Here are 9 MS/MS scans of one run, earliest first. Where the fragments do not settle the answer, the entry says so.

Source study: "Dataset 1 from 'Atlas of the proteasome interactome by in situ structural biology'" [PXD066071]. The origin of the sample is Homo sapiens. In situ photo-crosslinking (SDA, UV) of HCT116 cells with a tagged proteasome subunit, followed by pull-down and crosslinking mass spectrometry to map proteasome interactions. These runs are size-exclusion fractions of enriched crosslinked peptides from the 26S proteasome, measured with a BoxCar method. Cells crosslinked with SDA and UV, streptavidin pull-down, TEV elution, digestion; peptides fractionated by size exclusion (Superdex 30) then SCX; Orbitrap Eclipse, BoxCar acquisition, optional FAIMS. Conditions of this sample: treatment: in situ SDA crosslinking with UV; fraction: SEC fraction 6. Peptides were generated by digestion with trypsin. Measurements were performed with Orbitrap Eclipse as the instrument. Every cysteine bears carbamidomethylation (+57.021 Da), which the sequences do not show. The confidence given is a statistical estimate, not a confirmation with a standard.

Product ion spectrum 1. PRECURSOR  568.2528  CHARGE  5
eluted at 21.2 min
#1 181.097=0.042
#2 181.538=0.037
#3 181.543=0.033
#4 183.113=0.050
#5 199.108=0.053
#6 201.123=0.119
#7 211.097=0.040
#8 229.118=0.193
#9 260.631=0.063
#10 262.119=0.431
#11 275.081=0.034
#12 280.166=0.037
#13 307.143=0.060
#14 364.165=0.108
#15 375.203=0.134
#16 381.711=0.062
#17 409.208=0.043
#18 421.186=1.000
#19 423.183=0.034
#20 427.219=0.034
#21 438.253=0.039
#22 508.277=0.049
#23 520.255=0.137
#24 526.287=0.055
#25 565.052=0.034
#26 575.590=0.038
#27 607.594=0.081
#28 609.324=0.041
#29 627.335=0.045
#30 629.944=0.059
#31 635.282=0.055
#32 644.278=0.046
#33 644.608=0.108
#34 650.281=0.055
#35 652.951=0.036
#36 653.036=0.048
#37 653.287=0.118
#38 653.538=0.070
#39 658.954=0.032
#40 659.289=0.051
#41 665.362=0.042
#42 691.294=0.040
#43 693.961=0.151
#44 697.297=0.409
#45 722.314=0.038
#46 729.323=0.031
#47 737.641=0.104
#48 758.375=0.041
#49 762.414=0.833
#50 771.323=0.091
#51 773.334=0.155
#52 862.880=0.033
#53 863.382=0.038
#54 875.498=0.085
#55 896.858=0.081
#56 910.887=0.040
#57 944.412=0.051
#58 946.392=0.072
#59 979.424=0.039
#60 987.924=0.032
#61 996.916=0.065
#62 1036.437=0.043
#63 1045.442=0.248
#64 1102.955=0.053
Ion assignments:
307.143,y2 +CK
364.165,y3 +G
421.186,y4 +G
211.097,y4^2
520.255,y5 +V
260.631,y5^2
635.282,y6 +D
722.314,y7 +S
910.887,y16^2
607.594,y16^3
650.281,y17^3 +Q
693.961,y18^3 +M
737.641,y19^3 +M
771.323,y20^3 +T
229.118,b2 +ID
427.219,b4 +PT
526.287,b5 +V
627.335,b6 +T
758.375,b7 +M
409.208,b4-18
508.277,b5-18
609.324,b6-18
201.123,a2
275.081,int. GGC
Call: IDPTVTMMQVEEKPDVTYSDVGGCK plus a calcium ion in place of two protons (+37.947 Da), site not determined
Probability: 0.90
Protein's organism: Homo sapiens

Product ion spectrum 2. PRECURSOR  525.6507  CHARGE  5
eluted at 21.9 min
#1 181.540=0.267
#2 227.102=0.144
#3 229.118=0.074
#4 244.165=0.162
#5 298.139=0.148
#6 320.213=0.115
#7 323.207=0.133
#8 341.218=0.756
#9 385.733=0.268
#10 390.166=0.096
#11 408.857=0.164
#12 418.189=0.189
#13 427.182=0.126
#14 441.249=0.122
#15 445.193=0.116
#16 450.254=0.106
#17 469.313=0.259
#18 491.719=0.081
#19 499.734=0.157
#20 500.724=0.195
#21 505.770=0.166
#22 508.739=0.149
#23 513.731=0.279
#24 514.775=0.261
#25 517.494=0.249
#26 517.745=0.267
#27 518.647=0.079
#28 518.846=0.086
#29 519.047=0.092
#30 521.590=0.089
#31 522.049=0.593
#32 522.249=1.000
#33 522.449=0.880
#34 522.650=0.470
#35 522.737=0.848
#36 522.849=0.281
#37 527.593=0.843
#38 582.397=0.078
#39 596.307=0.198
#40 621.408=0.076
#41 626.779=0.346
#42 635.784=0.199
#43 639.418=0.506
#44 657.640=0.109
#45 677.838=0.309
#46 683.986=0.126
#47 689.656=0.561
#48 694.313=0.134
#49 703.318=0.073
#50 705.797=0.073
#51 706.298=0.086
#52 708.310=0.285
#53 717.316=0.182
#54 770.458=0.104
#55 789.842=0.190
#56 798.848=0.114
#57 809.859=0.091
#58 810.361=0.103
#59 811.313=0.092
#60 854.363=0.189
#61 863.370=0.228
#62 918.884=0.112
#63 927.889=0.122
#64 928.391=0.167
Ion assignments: nothing assigned
Call: none found

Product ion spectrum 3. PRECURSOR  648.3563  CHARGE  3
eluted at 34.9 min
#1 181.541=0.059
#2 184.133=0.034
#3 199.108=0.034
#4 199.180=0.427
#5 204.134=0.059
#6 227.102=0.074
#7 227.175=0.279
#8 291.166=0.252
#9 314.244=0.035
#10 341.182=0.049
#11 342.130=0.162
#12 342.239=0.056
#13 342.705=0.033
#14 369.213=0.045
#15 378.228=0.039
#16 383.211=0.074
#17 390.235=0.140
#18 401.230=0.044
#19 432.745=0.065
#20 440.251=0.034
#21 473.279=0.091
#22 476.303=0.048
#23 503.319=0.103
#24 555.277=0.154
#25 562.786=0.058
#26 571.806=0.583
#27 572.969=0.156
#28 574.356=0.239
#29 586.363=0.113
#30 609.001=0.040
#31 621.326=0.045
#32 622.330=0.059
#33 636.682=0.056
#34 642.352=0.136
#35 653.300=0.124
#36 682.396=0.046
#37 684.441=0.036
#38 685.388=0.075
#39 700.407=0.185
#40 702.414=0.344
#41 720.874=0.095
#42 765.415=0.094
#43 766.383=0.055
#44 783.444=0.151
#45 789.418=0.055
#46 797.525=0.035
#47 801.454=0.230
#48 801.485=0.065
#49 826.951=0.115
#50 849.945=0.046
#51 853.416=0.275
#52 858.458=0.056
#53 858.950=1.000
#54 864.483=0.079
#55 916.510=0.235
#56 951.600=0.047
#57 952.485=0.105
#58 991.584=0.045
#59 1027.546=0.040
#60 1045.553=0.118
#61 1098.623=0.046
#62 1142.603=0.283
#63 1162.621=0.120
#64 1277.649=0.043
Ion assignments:
653.300,y5
766.383,y6 +L
853.416,y7 +S
952.485,y8 +V
1162.621,y10 +PL
1277.649,y11 +D
858.950,y15^2
572.969,y15^3
227.175,b2 +IL
991.584,b9
789.418,y7-64
1098.623,y10-64
826.951,y15-64^2
849.945,y15-18^2
199.180,a2
642.352,precursor-18^3
341.182,int. PN[+0.9840]K
440.251,int. PN[+0.9840]KV
555.277,int. PN[+0.9840]KVD
Call: ILPN[+0.9840]KVDPLVSLMM[+15.9949]VEK
Probability: 0.50
Lower-ranked matches: ILPN[+0.9840]KVDPLVSLM[+15.9949]MVEK (0.30); other (0.20)
The fragments leave the site open.
Protein's organism: Homo sapiens

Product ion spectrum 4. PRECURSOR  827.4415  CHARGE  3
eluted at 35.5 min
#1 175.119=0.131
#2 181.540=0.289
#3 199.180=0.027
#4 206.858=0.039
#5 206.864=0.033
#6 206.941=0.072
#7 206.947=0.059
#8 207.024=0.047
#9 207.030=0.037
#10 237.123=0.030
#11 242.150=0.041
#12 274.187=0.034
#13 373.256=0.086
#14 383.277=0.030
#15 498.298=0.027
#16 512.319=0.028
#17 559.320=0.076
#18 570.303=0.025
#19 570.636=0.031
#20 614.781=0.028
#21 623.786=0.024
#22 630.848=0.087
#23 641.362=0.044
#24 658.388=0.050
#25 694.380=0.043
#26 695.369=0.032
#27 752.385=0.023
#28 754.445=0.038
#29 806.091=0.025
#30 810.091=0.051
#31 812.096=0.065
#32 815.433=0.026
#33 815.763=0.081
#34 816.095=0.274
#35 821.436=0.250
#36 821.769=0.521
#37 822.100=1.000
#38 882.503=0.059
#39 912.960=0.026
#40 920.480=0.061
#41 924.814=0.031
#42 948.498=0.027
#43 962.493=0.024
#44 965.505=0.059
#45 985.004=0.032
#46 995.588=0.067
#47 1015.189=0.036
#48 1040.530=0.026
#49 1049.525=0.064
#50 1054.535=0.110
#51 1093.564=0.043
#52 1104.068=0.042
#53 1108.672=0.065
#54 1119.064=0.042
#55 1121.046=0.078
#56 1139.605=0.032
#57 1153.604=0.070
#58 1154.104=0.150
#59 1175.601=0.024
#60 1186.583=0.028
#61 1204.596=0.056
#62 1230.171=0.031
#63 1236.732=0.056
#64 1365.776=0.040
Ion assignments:
175.119,y1 +R
274.187,y2 +V
373.256,y3 +V
559.320,y5 +GE
658.388,y6 +V
965.505,y9 +GSY
1093.564,y10 +Q
920.480,y16^2
985.004,y17^2 +E
1049.525,y18^2 +E
383.277,b3 +LLR
512.319,b4 +E
641.362,b5 +E
754.445,b6 +L
882.503,b7 +Q
995.588,b8 +L
498.298,b8^2
1108.672,b9 +L
1236.732,b10 +Q
694.380,b11^2 +E[+21.9819]
1054.535,b18^2
1104.068,b19^2 +V
1153.604,b20^2 +V
1119.064,y19-17^2
1175.601,y20-17^2
199.180,a2
821.769,precursor-17^3
242.150,int. LQ
822.100,precursor-17^3 M+1
1154.104,b20^2 M+1
Call: LLREELQLLQEQGSYVGEVVR and a sodium ion in place of a proton (+21.982 Da), position not fixed by the fragments
Probability: 0.90
Protein's organism: Homo sapiens

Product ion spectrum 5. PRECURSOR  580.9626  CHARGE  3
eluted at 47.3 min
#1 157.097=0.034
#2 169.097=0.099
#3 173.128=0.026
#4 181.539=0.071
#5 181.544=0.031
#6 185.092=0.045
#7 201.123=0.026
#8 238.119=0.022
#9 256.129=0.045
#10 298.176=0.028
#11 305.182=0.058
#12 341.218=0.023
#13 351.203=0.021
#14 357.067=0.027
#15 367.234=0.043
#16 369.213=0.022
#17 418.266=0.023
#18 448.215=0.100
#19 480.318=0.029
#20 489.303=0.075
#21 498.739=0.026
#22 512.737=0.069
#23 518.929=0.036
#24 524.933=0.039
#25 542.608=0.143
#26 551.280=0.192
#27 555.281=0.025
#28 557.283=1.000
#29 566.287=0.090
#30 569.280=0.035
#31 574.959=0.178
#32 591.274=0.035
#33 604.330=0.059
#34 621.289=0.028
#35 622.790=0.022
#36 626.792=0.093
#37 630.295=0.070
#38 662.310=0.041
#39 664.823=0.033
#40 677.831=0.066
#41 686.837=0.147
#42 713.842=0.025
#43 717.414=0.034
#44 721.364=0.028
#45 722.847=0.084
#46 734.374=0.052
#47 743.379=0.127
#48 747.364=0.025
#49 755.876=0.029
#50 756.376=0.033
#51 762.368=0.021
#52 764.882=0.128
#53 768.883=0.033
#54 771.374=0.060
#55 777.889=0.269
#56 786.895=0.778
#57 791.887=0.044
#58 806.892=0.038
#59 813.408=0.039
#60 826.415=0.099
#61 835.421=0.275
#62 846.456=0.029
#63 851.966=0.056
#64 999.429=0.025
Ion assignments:
305.182,y3 +GTK
418.266,y4 +I
489.303,y5 +A
604.330,y6 +D
717.414,y7 +L
846.456,y8 +E
999.429,y9 +D[+37.9469]
630.295,y11^2 +FI
686.837,y12^2 +I
743.379,y13^2 +I
786.895,y14^2 +S
524.933,y14^3
835.421,y15^2 +P
557.283,y15^3
169.097,b2 +AP
256.129,b3 +S
369.213,b4 +I
201.123,y4-17^2
621.289,y11-18^2
677.831,y12-18^2
734.374,y13-18^2
777.889,y14-18^2
826.415,y15-18^2
238.119,b3-18
351.203,b4-18
341.218,a4
574.959,precursor-18^3
157.097,int. PS-28
185.092,int. PS
298.176,int. PSI
Call: APSIIFIDELDAIGTK and a calcium ion in place of two protons (+37.947 Da), position not fixed by the fragments
Probability: 0.90
Protein's organism: Homo sapiens

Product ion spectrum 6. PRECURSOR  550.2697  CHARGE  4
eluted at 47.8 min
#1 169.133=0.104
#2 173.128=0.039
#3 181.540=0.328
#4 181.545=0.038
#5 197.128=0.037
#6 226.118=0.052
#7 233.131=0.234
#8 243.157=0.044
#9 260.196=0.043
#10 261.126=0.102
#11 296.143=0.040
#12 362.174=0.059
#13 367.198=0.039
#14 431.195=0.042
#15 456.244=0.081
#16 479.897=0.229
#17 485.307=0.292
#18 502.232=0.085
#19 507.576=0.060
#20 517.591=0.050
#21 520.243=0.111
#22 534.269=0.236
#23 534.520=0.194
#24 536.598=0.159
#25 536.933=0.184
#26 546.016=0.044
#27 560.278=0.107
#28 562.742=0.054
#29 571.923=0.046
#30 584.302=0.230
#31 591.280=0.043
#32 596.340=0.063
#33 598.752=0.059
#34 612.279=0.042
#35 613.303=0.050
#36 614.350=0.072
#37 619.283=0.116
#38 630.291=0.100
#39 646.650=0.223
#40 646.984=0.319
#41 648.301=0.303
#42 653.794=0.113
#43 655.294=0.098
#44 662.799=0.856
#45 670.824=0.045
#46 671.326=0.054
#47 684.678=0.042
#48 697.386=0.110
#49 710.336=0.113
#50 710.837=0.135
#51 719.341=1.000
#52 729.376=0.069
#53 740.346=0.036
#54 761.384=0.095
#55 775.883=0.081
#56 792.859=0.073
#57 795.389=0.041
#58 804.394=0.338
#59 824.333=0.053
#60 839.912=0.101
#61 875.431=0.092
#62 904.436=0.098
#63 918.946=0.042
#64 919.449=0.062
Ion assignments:
260.196,y2 +LK
485.307,y4 +PQ
243.157,y4^2
614.350,y5 +E
729.376,y6 +D
562.742,y9^2 +LD[+37.9469]E
619.283,y10^2 +L
662.799,y11^2 +S
719.341,y12^2 +I
775.883,y13^2 +I
804.394,y14^2 +G
839.912,y15^2 +A
875.431,y16^2 +A
918.946,y17^2 +S
261.126,b2 +M[+15.9949]I
362.174,b3 +T
520.243,b5 +SA
591.280,b6 +A
648.301,b7 +G
761.384,b8 +I
596.340,y5-18
653.794,y11-18^2
710.336,y12-18^2
795.389,y14-18^2
197.128,b2-64
431.195,b4-18
456.244,b5-64
502.232,b5-18
584.302,b7-64
630.291,b7-18
697.386,b8-64
233.131,a2
534.269,precursor-64^4
546.016,precursor-17^4
226.118,int. PQ
534.520,precursor-64^4 M+1
710.837,y12-18^2 M+1
919.449,y17^2 M+1
Call: M[+15.9949]ITSAAGIISLLDEDEPQLK with a calcium ion in place of two protons (+37.947 Da); the site is not settled
Probability: 0.90
Protein's organism: Homo sapiens

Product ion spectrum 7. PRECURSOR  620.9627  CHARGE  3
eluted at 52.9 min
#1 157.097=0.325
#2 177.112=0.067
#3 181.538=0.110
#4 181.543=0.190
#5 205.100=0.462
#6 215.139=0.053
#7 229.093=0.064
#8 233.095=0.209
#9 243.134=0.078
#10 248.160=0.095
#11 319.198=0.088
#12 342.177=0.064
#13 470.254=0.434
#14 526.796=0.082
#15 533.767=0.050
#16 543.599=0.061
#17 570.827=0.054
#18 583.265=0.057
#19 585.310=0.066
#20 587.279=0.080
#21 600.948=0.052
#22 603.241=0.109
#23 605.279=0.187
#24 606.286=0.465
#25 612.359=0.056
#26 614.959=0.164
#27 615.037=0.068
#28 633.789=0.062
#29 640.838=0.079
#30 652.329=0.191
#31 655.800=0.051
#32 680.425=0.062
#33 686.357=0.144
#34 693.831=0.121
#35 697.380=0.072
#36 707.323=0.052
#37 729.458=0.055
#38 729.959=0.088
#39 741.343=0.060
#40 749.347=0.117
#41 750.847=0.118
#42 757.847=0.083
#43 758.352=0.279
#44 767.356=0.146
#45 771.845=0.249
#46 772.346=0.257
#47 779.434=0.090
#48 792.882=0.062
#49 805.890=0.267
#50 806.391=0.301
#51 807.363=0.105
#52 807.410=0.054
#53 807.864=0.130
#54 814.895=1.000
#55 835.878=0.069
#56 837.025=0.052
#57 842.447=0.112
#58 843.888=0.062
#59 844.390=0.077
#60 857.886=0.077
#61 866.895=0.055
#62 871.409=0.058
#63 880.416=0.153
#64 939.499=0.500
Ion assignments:
248.160,y2 +TK
319.198,y3 +A
652.329,y6 +GFE
693.831,y12^2
758.352,y13^2 +E
814.895,y14^2 +L
543.599,y14^3
880.416,y15^2 +M
587.279,y15^3
233.095,b2 +TM
749.347,y13-18^2
805.890,y14-18^2
871.409,y15-18^2
205.100,a2
614.959,precursor-18^3
806.391,y14-18^2 M+1
Call: TMLELLNQLDGFEATK + a calcium ion in place of two protons (+37.947 Da) (site open)
Probability: 0.40
Lower-ranked matches: other (0.60)

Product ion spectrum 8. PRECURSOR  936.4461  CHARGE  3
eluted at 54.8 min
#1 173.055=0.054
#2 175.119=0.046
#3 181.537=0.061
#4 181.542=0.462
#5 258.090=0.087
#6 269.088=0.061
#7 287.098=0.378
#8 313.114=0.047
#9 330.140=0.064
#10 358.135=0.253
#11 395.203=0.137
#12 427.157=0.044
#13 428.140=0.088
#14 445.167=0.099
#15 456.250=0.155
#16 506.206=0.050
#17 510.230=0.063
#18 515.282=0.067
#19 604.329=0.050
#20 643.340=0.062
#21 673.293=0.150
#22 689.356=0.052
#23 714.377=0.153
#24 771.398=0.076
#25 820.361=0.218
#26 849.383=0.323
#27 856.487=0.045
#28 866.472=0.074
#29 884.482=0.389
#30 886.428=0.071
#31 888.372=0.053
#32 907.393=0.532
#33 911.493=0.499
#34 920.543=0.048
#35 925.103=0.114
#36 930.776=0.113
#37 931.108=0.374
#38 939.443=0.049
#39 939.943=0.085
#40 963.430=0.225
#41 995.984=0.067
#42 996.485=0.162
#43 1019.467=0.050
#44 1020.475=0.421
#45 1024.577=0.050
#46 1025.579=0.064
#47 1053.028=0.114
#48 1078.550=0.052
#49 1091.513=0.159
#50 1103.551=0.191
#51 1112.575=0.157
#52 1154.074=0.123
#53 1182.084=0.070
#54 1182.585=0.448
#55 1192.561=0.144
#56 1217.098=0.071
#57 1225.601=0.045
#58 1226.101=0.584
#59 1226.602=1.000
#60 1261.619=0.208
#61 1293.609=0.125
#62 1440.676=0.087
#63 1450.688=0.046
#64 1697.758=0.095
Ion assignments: nothing assigned
Call: unknown

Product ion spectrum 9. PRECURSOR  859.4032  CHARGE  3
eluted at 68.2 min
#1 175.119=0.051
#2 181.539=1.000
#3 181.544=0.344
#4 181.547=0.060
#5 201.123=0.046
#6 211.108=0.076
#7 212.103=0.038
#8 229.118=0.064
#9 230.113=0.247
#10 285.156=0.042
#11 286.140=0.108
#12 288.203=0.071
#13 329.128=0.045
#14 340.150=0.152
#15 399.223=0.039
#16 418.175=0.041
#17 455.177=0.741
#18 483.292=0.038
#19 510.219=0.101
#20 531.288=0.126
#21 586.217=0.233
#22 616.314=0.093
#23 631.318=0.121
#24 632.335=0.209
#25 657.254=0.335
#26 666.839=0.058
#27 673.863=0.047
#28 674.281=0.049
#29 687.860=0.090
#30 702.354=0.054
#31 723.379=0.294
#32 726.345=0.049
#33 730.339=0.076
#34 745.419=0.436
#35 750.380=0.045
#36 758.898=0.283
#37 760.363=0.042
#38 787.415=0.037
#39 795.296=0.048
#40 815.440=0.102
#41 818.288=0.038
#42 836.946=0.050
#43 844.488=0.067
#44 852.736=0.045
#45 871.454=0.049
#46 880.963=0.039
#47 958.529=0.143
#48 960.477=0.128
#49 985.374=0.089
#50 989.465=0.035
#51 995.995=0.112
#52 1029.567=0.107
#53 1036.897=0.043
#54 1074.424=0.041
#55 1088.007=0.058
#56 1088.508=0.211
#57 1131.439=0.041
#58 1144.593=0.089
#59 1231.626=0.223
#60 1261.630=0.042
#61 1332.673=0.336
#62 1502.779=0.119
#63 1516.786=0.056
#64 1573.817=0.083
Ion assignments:
175.119,y1 +R
288.203,y2 +L
531.288,y4 +NE
632.335,y5 +T
745.419,y6 +L
844.488,y7 +V
958.529,y8 +N
1029.567,y9 +A
1144.593,y10 +D
1231.626,y11 +S
616.314,y11^2
1332.673,y12 +T
666.839,y12^2
723.379,y13^2 +I
1502.779,y14 +G
1573.817,y15 +A
787.415,y15^2
836.946,y16^2 +V
960.477,y18^2 +CS
995.995,y19^2 +A
211.108,b2 +LN[-17.0265]
340.150,b3 +E
455.177,b4 +D
586.217,b5 +M
657.254,b6 +A
1074.424,b10
1131.439,b11 +G
871.454,y17-18^2
985.374,b9-18
285.156,int. ANV
418.175,int. ACSV
Call: LN[-17.0265]EDMACSVAGITSDANVLTNELR
Probability: 0.70
Lower-ranked matches: other (0.30)